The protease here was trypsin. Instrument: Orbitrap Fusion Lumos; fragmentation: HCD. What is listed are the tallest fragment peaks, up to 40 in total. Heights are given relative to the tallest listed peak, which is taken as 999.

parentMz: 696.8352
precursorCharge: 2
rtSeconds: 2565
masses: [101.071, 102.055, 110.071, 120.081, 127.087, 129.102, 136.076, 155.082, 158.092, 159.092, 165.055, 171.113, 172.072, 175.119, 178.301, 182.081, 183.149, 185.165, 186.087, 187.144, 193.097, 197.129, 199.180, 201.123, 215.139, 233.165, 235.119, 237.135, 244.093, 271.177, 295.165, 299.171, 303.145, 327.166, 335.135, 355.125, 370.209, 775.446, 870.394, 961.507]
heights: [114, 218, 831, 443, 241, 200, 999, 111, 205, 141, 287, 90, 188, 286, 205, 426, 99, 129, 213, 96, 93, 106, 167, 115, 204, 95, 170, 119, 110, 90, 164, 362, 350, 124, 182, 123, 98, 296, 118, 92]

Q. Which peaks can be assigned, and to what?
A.
182.081 → y1
295.165 → y2
186.087 → b2
299.171 → b3
370.209 → b4
870.394 → b8
158.092 → a2
271.177 → a3
101.071 → imm Q
102.055 → imm E
136.076 → imm Y

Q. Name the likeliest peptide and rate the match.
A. NALAQENEVELY
Match probability: 99%

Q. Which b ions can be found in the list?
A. b2, b3, b4 and b8.